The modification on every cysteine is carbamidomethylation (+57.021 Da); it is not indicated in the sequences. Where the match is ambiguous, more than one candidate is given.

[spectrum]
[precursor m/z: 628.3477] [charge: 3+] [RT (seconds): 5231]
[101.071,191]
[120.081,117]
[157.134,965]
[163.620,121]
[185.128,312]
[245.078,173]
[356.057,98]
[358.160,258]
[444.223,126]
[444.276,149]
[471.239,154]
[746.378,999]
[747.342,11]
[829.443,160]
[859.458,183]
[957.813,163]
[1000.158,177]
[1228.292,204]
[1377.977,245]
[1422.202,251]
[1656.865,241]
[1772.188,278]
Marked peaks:
mz,ion
746.378,y_6
859.458,y_7 +I
185.128,b_2 +AI
157.134,a_2
245.078,internal DE
358.160,internal IDE
101.071,immonium Q
Best hit: AIIDELIQQITNNELR
P(correct): 60%
Other contenders: another sequence or form - 40%
Measured neutral mass: 1882.021 Da

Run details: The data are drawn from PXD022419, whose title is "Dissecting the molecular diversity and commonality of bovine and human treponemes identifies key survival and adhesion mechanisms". Recorded for this sample: material: cell pellet. Digest: trypsin. Acquisition instrument: Q Exactive.